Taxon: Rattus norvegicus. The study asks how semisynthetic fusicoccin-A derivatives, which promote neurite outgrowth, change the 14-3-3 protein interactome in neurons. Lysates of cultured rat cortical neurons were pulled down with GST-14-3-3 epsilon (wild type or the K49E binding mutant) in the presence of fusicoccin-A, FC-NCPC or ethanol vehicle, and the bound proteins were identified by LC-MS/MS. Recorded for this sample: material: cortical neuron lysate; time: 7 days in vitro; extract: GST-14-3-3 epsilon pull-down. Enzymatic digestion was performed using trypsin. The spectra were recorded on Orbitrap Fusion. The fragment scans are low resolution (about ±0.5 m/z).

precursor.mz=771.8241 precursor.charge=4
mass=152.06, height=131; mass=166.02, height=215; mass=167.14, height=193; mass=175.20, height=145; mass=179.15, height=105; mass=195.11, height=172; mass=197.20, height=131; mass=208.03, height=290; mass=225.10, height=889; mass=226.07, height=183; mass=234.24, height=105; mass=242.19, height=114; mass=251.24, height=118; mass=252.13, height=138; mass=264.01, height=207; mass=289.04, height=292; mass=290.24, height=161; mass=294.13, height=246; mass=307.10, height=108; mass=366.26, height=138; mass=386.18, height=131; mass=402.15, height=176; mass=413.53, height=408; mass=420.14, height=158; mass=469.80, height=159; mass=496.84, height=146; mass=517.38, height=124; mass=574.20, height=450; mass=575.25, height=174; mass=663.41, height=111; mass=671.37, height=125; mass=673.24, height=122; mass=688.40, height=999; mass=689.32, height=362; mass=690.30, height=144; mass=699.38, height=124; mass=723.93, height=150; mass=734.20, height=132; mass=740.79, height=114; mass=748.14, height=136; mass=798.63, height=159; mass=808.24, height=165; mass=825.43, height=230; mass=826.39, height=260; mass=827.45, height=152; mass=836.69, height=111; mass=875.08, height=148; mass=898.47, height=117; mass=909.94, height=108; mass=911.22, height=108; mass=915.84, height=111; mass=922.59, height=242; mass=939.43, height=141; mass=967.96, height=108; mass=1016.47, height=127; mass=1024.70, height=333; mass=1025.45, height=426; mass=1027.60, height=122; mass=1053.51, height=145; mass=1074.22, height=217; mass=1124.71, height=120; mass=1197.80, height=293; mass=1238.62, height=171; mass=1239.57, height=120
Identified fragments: -
Best match: no reliable match